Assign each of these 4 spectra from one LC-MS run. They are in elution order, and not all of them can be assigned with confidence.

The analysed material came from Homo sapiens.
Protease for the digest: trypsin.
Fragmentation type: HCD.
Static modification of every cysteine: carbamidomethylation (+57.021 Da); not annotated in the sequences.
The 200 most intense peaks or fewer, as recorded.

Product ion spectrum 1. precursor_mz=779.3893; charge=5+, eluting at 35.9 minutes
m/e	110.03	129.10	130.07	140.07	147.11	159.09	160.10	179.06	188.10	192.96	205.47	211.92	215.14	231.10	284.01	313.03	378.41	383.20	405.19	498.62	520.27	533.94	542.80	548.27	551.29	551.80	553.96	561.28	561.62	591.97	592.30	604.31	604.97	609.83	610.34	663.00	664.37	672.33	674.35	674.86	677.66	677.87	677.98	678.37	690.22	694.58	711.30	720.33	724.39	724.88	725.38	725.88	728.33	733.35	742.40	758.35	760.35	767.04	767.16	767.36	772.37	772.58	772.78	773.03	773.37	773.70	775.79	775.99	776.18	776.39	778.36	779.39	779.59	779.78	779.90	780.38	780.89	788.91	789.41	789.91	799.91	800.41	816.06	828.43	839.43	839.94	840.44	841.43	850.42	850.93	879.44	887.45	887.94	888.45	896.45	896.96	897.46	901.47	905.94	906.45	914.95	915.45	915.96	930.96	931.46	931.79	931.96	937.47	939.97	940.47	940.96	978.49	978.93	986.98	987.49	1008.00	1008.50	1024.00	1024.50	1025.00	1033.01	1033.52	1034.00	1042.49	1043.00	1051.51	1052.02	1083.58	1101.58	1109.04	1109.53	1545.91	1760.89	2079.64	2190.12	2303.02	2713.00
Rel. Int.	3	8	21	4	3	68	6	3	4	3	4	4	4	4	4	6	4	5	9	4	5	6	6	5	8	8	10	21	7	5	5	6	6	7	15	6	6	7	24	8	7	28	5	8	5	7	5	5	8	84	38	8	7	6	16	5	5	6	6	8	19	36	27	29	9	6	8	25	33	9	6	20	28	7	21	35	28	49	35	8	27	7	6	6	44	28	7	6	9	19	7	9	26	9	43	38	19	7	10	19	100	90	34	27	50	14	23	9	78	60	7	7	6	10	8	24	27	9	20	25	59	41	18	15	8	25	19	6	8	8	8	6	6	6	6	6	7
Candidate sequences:
- KKEIEESKEPGVEDTEWSNTQTEEAIQ[Deamidated]TRSRTR, probability 0.90
Elemental formula: C161H262N48O64
Peak identities: 129.10 b2^2; 159.09 imm W; 160.10 imm W M+1; 231.10 TE internal; 551.29 b9^2; 609.83 y10^2; 672.33 b17^3; 674.35 y11^2; 674.86 y11^2 M+1; 677.87 b12^2; 724.88 y12^2; 725.38 y12^2 M+1; 725.88 y12^2 M+2; 742.40 b13^2; 773.03 b20^3; 775.79 precursor-H2O^5; 775.99 precursor-NH3^5; 779.39 precursor^5; 779.59 precursor^5 M+1; 788.91 y13^2; 789.41 y13^2 M+1; 789.91 y13^2 M+2; 799.91 b14^2; 800.41 b14^2 M+1; 839.43 y14^2; 839.94 y14^2 M+1; 840.44 y14^2 M+2; 850.42 b15^2; 887.45 y15-H2O^2; 887.94 y15-NH3^2; 896.45 y15^2; 896.96 y15^2 M+1; 897.46 y15^2 M+2; 905.94 b16-H2O^2; 906.45 b16-H2O^2 M+1; 914.95 b16^2; 915.45 b16^2 M+1; 915.96 b16^2 M+2; 930.96 y16-H2O^2; 931.46 y16-NH3^2; 931.96 y16-NH3^2 M+1; 939.97 y16^2; 940.47 y16^2 M+1; 1008.00 b17^2; 1008.50 b17^2 M+1; 1024.00 y17-H2O^2; 1024.50 y17-NH3^2; 1025.00 y17-NH3^2 M+1; 1033.01 y17^2; 1042.49 b18-H2O^2; 1043.00 b18-NH3^2; 1051.51 b18^2; 1052.02 b18^2 M+1; 1083.58 b9-H2O; 1101.58 b9

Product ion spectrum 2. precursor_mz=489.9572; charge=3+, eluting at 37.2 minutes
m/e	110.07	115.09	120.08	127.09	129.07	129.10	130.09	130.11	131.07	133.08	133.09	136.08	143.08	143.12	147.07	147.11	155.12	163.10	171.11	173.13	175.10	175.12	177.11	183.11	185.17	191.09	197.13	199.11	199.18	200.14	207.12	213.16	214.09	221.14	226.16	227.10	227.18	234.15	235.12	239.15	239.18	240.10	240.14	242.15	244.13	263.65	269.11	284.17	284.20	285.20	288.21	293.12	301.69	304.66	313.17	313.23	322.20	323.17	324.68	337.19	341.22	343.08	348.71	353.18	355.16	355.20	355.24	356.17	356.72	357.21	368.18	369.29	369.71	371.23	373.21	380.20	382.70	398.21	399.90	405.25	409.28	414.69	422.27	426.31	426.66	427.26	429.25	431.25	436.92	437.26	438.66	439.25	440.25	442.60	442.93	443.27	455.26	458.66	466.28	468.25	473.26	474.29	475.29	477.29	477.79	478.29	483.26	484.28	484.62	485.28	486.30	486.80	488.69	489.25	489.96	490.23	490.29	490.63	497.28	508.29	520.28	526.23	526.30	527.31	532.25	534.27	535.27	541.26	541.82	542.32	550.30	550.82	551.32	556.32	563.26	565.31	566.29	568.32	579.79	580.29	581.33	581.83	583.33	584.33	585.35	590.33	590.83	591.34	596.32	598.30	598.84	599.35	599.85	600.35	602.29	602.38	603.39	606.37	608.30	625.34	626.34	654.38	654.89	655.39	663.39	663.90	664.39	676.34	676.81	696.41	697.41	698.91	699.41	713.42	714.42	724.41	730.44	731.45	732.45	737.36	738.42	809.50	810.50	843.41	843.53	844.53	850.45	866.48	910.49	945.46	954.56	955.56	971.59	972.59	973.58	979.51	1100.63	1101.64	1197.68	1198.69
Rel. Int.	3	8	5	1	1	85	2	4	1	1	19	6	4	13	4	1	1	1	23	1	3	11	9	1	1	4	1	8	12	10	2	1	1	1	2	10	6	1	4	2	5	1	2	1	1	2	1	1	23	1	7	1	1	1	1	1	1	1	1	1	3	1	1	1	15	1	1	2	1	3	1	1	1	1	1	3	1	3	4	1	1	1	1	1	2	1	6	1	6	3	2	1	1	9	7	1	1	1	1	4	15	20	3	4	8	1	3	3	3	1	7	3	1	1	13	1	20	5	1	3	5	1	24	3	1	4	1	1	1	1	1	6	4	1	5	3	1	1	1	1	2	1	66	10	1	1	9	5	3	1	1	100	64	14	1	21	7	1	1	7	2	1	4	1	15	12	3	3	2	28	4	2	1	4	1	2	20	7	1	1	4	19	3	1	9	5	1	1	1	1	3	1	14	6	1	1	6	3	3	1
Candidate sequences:
- AAKPEQIQKWIR, probability 0.99
Elemental formula: C67H110N20O17
Peak identities: 115.09 a2; 127.09 b3-H2O^2; 143.08 b2; 175.12 y1; 240.14 b5-H2O^2; 288.21 y2; 301.69 y4^2; 304.66 b6-NH3^2; 313.17 b6^2; 337.19 KPE-H2O internal; 355.16 PEQ internal; 355.20 KPE internal; 356.17 PEQ internal M+1; 357.21 y5-NH3^2; 369.71 b7^2; 399.90 y9^3; 422.27 y6^2; 442.60 y10^3; 442.93 y10^3 M+1; 443.27 y10^3 M+2; 468.25 PEQI internal; 474.29 y3; 475.29 y3 M+1; 477.79 y7-NH3^2; 478.29 y7-NH3^2 M+1; 483.26 KPEQ internal; 484.28 precursor-NH3^3; 484.62 precursor-NH3^3 M+1; 486.30 y7^2; 486.80 y7^2 M+1; 489.96 precursor^3; 490.29 precursor^3 M+1; 490.63 precursor^3 M+2; 497.28 b5; 541.82 y8-H2O^2; 542.32 y8-H2O^2 M+1; 550.82 y8^2; 551.32 y8^2 M+1; 585.35 y4-NH3; 590.33 y9-H2O^2; 590.83 b10^2; 591.34 b10^2 M+1; 599.35 y9^2; 599.85 y9^2 M+1; 600.35 y9^2 M+2; 602.38 y4; 603.39 y4 M+1; 625.34 b6; 626.34 b6 M+1; 663.39 y10^2; 663.90 y10^2 M+1; 664.39 y10^2 M+2; 698.91 y11^2; 699.41 y11^2 M+1; 713.42 y5-NH3; 714.42 y5-NH3 M+1; 724.41 PEQIQK internal; 730.44 y5; 731.45 y5 M+1; 732.45 y5 M+2; 738.42 b7; 843.53 y6; 844.53 y6 M+1; 866.48 b8; 954.56 y7-NH3; 955.56 y7-NH3 M+1; 971.59 y7; 972.59 y7 M+1; 1100.63 y8; 1101.64 y8 M+1; 1197.68 y9; 1198.69 y9 M+1

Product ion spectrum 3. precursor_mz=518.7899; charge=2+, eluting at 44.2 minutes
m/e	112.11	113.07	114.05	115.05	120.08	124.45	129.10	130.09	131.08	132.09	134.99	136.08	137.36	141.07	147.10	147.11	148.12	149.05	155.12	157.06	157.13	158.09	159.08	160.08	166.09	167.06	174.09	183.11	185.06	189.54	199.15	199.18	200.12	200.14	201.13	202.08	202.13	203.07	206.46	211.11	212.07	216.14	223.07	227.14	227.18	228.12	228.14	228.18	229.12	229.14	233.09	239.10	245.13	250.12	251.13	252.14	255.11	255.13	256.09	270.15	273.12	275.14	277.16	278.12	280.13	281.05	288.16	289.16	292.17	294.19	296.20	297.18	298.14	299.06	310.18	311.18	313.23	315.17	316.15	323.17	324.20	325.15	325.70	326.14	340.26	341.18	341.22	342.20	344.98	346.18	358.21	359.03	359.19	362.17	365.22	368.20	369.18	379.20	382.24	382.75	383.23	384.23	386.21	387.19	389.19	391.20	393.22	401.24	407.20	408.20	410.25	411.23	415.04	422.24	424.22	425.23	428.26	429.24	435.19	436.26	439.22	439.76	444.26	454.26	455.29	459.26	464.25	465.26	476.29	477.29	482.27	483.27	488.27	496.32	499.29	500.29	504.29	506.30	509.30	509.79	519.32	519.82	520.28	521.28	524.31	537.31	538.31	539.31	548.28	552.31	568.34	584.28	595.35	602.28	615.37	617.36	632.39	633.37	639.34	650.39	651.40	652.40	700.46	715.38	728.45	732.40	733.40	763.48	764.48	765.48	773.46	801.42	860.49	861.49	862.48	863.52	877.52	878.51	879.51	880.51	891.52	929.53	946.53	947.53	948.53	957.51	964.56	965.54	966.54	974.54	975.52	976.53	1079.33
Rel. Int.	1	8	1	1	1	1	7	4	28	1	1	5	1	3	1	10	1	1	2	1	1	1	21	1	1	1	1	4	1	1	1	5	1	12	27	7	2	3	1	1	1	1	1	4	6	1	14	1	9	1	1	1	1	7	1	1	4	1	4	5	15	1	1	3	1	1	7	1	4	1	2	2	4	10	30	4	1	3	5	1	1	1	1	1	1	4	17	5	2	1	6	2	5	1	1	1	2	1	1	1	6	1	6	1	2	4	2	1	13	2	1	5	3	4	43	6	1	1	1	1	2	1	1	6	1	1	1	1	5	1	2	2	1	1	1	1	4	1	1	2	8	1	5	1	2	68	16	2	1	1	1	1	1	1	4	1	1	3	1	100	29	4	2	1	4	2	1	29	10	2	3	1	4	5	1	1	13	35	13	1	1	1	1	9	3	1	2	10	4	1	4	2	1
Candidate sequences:
- ASNLLLNYK with an M+1 precursor, probability 0.60
- ASN[Deamidated]LLLNYK, probability 0.30
The 1 Da shift has two readings: isotope or deamidation.
Peak identities (best match): 129.10 y1-H2O; 130.09 y1-NH3; 131.08 a2; 132.09 a2 M+1; 136.08 imm Y; 141.07 b2-H2O; 147.11 y1; 148.12 y1 M+1; 159.08 b2; 160.08 b2 M+1; 174.09 SN-CO internal; 199.18 LL-CO internal; 200.14 NL-CO internal; 202.08 SN internal; 227.18 LL internal; 228.14 NL internal; 228.18 LL internal M+1; 229.14 NL internal M+1; 245.13 a3; 250.12 NY-CO internal; 251.13 NY-CO internal M+1; 255.11 b3-H2O; 256.09 b3-NH3; 273.12 b3; 278.12 NY internal; 292.17 y2-H2O; 310.18 y2; 311.18 y2 M+1; 315.17 SNL internal; 325.70 y5^2; 340.26 LLL internal; 341.22 NLL internal; 358.21 a4; 368.20 b4-H2O; 369.18 b4-NH3; 382.24 y6^2; 382.75 y6^2 M+1; 386.21 b4; 391.20 LNY internal; 407.20 y3-NH3; 408.20 y3-NH3 M+1; 424.22 y3; 425.23 y3 M+1; 428.26 SNLL internal; 482.27 b5-NH3; 499.29 b5; 500.29 b5 M+1; 504.29 LLNY internal; 509.30 precursor-H2O^2; 509.79 precursor-NH3^2; 537.31 y4; 538.31 y4 M+1; 539.31 y4 M+2; 595.35 b6-NH3; 633.37 y5-NH3; 650.39 y5; 651.40 y5 M+1; 652.40 y5 M+2; 763.48 y6; 764.48 y6 M+1; 877.52 y7; 947.53 y8-NH3; 948.53 y8-NH3 M+1; 964.56 y8

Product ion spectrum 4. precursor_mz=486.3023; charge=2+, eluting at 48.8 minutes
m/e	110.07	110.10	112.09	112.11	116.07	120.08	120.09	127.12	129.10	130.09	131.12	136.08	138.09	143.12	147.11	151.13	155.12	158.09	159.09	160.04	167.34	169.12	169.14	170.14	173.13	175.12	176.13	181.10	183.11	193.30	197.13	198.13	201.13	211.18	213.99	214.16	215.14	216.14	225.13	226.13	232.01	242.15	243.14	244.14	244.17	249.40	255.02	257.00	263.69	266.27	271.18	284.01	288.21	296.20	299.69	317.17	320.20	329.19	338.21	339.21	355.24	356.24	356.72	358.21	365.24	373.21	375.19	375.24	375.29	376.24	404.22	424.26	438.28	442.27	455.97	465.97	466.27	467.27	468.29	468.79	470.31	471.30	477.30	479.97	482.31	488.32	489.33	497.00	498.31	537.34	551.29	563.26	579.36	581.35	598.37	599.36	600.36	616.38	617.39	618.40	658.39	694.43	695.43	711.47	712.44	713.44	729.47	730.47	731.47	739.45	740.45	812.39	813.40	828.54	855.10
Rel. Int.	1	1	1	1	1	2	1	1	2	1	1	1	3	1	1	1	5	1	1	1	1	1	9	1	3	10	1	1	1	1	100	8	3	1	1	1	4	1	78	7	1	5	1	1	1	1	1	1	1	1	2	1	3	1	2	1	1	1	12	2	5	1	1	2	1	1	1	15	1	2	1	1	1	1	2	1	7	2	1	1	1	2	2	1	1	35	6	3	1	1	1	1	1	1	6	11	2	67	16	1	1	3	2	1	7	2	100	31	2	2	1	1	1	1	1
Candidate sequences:
- [Acetyl]-TVLQLSLR, probability 0.99
Elemental formula: C43H78N12O13
Peak identities: 112.09 imm R-NH3; 116.07 a1; 158.09 y1-NH3; 173.13 LS-CO internal; 175.12 y1; 176.13 y1 M+1; 183.11 LS-H2O internal; 201.13 LS internal; 214.16 LQ-CO internal; 215.14 a2; 216.14 a2 M+1; 225.13 b2-H2O; 226.13 b2-H2O M+1; 242.15 LQ internal; 243.14 b2; 271.18 y2-NH3; 288.21 y2; 299.69 y5-H2O^2; 329.19 QLS internal; 338.21 b3-H2O; 339.21 b3-H2O M+1; 355.24 LQL internal; 356.24 LQL internal M+1; 356.72 y6-NH3^2; 358.21 y3-NH3; 365.24 y6^2; 375.24 y3; 376.24 y3 M+1; 466.27 b4-H2O; 467.27 b4-H2O M+1; 470.31 y4-H2O; 471.30 y4-NH3; 477.30 precursor-H2O^2; 488.32 y4; 489.33 y4 M+1; 579.36 b5-H2O; 598.37 y5-H2O; 599.36 y5-NH3; 600.36 y5-NH3 M+1; 616.38 y5; 617.39 y5 M+1; 711.47 y6-H2O; 712.44 y6-NH3; 713.44 y6-NH3 M+1; 729.47 y6; 730.47 y6 M+1; 731.47 y6 M+2; 828.54 y7